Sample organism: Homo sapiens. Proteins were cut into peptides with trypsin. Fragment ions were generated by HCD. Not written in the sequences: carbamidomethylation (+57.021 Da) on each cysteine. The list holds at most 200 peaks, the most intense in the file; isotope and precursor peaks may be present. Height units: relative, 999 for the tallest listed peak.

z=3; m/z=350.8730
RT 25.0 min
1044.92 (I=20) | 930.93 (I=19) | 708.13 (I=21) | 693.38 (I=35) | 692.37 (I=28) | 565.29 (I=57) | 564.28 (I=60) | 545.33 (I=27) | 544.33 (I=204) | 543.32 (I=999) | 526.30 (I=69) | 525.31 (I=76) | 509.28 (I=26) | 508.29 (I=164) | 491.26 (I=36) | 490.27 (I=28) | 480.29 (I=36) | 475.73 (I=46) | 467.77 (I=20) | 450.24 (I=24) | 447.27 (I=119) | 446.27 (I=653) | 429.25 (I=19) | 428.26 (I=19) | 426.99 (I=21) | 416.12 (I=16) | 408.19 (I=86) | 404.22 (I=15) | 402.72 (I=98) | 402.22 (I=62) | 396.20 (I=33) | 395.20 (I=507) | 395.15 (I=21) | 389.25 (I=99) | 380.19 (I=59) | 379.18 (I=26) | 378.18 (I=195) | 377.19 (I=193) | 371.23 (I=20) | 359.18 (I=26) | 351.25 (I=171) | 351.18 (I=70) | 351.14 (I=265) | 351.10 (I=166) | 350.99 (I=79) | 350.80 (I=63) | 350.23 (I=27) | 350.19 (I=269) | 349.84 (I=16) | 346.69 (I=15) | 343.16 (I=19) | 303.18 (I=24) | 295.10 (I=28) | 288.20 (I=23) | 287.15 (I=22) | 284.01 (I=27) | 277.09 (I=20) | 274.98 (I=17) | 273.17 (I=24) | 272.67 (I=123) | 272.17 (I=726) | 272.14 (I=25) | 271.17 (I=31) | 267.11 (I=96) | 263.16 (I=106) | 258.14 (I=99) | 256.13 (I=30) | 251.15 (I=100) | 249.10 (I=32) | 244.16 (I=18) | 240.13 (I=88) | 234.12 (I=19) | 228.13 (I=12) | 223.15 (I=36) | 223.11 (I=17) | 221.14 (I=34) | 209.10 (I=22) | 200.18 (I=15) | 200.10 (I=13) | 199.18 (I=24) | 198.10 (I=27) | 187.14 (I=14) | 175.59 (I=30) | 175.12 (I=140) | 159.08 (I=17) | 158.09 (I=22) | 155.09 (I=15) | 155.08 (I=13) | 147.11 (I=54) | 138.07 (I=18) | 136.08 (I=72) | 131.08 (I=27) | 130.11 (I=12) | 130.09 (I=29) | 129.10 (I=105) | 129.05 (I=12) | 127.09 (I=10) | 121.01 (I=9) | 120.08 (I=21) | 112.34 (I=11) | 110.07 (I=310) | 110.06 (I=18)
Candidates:
* KEHIPGTLR, confident
Modified residues: none | Calculated mass: 1049.5982 Da | Intensity explained: 68% | Bonds covered: 7 of 8 | Protein match: Pyruvate dehydrogenase protein X component, mitochondrial (PDHX, O00330) | Position in protein: 173-181 | Taxon: Homo sapiens | Precursor neutral mass: 1049.597 Da
Assigned peaks:
175.12 → y1
288.20 → y2
389.25 → y3
446.27 → y4
543.32 → y5
272.17 → y5^2
258.14 → b2
395.20 → b3
198.10 → b3^2
508.29 → b4
303.18 → b5^2
158.09 → y1-17
271.17 → y2-17
428.26 → y4-18
429.25 → y4-17
525.31 → y5-18
526.30 → y5-17
263.16 → y5-18^2
240.13 → b2-18
377.19 → b3-18
378.18 → b3-17
490.27 → b4-18
491.26 → b4-17
480.29 → a4
127.09 → int(PG-28)
131.08 → int(GT-28)
155.08 → int(PG)
159.08 → int(GT)
223.15 → int(HI-28)
249.10 → int(EH-18)
251.15 → int(HI)
256.13 → int(PGT)
267.11 → int(EH)
380.19 → int(EHI)
110.07 → H immonium
272.67 → y5^2 M+1
273.17 → y5^2 M+2
379.18 → b3-17 M+1
396.20 → b3 M+1
447.27 → y4 M+1
544.33 → y5 M+1
545.33 → y5 M+2